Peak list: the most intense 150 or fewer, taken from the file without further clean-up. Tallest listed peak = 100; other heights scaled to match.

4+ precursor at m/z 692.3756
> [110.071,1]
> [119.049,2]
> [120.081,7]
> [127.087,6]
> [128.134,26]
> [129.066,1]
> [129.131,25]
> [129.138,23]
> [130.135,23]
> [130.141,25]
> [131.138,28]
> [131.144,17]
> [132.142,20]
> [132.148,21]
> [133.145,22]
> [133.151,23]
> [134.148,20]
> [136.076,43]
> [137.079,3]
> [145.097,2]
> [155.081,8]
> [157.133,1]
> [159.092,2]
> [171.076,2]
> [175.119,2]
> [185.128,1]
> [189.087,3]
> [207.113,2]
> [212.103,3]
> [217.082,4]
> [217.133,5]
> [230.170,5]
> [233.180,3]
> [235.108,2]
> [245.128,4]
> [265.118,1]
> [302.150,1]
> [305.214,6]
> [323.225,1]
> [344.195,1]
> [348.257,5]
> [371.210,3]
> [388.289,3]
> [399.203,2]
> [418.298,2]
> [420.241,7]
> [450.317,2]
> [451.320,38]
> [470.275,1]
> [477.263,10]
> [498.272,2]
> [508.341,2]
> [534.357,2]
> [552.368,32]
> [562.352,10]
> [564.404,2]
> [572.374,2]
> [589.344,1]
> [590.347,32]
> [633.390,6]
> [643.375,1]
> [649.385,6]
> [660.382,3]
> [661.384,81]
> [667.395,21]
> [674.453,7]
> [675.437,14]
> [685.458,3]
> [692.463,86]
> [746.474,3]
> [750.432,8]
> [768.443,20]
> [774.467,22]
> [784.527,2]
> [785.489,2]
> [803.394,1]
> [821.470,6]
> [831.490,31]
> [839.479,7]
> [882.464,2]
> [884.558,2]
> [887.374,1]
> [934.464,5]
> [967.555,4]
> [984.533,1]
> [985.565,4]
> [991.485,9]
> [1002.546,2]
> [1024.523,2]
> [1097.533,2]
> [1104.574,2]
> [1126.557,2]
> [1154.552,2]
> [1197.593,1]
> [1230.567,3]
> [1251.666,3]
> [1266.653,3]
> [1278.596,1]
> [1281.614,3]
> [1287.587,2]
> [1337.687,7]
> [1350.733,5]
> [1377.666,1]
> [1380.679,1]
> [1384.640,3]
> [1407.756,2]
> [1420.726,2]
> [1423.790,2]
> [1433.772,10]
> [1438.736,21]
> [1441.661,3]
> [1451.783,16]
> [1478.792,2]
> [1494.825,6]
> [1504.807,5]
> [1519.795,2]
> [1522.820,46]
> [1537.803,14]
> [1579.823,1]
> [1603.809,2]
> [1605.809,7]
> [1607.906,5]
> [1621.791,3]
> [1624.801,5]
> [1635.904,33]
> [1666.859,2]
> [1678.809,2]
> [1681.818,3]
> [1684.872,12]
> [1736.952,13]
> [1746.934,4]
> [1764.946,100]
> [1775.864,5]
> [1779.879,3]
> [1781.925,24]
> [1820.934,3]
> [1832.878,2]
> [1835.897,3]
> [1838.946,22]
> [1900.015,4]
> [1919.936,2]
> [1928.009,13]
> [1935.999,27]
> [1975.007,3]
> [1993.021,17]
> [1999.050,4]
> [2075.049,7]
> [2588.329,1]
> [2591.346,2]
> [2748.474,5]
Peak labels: {"451.320": "y1 +K(tmtpro)", "552.368": "y2 +T", "667.395": "y3 +D", "768.443": "y4 +T", "839.479": "y5 +A", "1002.546": "y6 +Y", "1266.653": "y8 +LE(na)", "1337.687": "y9 +A", "1438.736": "y10 +T", "1537.803": "y11 +V", "1684.872": "y12 +F", "1781.925": "y13 +P", "1838.946": "y14 +G", "1935.999": "y15 +P", "1993.021": "y16 +G", "420.241": "b1 +(tmtpro)-D", "477.263": "b2 +G", "590.347": "b3 +L", "661.384": "b4 +A", "774.467": "b5 +L", "831.490": "b6 +G", "985.565": "b8 +PG", "1764.946": "b15", "1928.009": "b16 +Y", "1999.050": "b17 +A", "534.357": "y2-H2O", "649.385": "y3-H2O", "750.432": "y4-H2O", "821.470": "y5-H2O", "984.533": "y6-H2O", "1420.726": "y10-H2O", "1519.795": "y11-H2O", "1666.859": "y12-H2O", "882.464": "y13-H2O^2+", "1820.934": "y14-H2O", "1975.007": "y16-H2O", "643.375": "b4-H2O", "967.555": "b8-H2O", "1746.934": "b15-H2O", "562.352": "a3", "633.390": "a4", "746.474": "a5", "1736.952": "a15", "1900.015": "a16", "127.087": "int(GP-CO)", "155.081": "int(GP)", "157.133": "int(LA-CO)", "185.128": "int(LA)", "189.087": "int(TD-CO)", "207.113": "int(YA-CO)", "212.103": "int(GPG)", "217.082": "int(TD)", "217.133": "int(PF-CO)", "235.108": "int(YA)", "245.128": "int(PF)", "265.118": "int(LE(na))", "302.150": "int(GPF)", "344.195": "int(PFV)", "399.203": "int(PGPF)", "498.272": "int(PGPFV)", "120.081": "imm F", "136.076": "imm Y", "305.214": "intact tag", "128.134": "reporter ion", "129.131": "reporter ion", "129.138": "reporter ion", "130.135": "reporter ion", "130.141": "reporter ion", "131.138": "reporter ion", "131.144": "reporter ion", "132.142": "reporter ion", "132.148": "reporter ion", "133.145": "reporter ion", "133.151": "reporter ion", "134.148": "reporter ion", "137.079": "imm Y iso1"}
Proposed peptide: (tmtpro)-DGLALGPGPFVTALEYATDTK(tmtpro) and a sodium ion in place of a proton (+21.982 Da), position not fixed by the fragments
Match confidence: high
Other possibilities: none
Protein match: Haloacid dehalogenase-like hydrolase domain-containing protein 2 (Hdhd2, Q6AYR6) | Taxon: Rattus norvegicus

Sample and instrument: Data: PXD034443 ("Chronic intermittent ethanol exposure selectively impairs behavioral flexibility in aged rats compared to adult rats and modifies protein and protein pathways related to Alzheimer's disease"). The sample is from Rattus norvegicus. Conditions of this sample: material: hippocampus; time: aged (70 weeks old at start); tmt mix: ethanol gavage and water gavage rats; fraction: 6. Protease used: trypsin. Which instrument? Q Exactive HF.